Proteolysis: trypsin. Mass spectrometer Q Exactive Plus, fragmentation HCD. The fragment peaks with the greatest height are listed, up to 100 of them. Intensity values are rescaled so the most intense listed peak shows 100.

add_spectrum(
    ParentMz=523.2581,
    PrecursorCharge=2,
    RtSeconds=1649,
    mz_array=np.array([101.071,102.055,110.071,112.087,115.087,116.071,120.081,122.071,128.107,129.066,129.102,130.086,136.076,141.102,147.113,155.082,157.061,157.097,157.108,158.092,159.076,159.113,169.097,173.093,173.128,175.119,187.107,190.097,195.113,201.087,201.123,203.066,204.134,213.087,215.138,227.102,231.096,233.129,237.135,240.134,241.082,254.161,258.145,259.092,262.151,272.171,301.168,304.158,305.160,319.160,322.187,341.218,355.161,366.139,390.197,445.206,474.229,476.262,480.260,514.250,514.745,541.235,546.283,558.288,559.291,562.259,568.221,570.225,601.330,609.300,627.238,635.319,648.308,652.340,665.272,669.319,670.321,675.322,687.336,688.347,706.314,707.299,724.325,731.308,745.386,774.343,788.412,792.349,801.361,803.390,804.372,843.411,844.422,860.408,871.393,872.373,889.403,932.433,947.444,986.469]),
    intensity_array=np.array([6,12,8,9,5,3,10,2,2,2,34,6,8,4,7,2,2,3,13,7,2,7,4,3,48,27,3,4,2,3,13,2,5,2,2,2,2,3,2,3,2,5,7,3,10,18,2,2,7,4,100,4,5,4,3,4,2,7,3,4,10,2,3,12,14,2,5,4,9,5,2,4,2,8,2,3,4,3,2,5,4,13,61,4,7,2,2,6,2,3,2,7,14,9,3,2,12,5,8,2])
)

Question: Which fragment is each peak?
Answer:
175.119	y1
322.187	y2
792.349	y6
889.403	y7
445.206	y7++
254.161	b2
480.260	b4
609.300	b5
724.325	b6
871.393	b7
157.108	y1-H2O
158.092	y1-NH3
305.160	y2-NH3
774.343	y6-H2O
872.373	y7-NH3
237.135	b2-NH3
706.314	b6-H2O
707.299	b6-NH3
514.250	parent-H2O++
514.745	parent-NH3++
568.221	internal PPEED
102.055	immonium E
112.087	immonium R-NH3
120.081	immonium F

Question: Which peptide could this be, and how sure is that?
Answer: RPPEEDFR
Confidence: 0.99